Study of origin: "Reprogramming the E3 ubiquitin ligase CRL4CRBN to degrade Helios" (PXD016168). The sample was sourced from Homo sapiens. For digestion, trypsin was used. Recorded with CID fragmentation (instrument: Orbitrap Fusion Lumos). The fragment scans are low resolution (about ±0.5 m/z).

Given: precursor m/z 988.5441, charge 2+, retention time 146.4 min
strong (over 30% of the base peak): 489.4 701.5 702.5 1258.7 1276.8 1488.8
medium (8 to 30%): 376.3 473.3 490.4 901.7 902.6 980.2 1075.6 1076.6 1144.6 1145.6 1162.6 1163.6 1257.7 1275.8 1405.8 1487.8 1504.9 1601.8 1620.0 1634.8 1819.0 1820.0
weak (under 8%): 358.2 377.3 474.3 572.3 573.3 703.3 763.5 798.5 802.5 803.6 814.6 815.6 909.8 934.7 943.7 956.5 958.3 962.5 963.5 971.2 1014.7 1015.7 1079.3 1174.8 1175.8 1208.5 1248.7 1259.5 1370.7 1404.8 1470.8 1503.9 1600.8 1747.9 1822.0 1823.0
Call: (tmt)-QDVETC(cam)LSIPDIK(tmt) - 0.99
Modified residues: a TMT 6/10/11-plex tag on the N-terminus, carbamidomethylation on C6 and a TMT 6/10/11-plex tag on K13
Molecular formula: C80[13C]8H148N18[15N]2O28S
Calculated monoisotopic mass: 1975.0702 Da
Mass error: +1.8 ppm
Intensity explained: 60%
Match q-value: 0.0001
Precursor neutral mass: 1975.074 Da
Residues whose order the peaks leave open: Q1-D2, P10-D11
Assigned peaks: 376.3 is y_1; 377.3 is y_1 isotope; 473.3 is b_2; 474.3 is b_2 isotope; 489.4 is y_2; 490.4 is y_2 isotope; 572.3 is b_3; 701.5 is y_4; 702.5 is y_4 isotope; 802.5 is b_5; 814.6 is y_5; 901.7 is y_6; 962.5 is b_6; 1014.7 is y_7; 1075.6 is b_7; 1144.6 is b_8-H2O; 1145.6 is b_8-NH3; 1162.6 is b_8; 1174.8 is y_8; 1257.7 is b_9-H2O; 1258.7 is b_9-NH3; 1259.5 is b_9-NH3 isotope; 1275.8 is y_9; 1404.8 is y_10; 1470.8 is b_11-NH3; 1487.8 is b_11; 1503.9 is y_11; 1600.8 is b_12; 1601.8 is y_12-NH3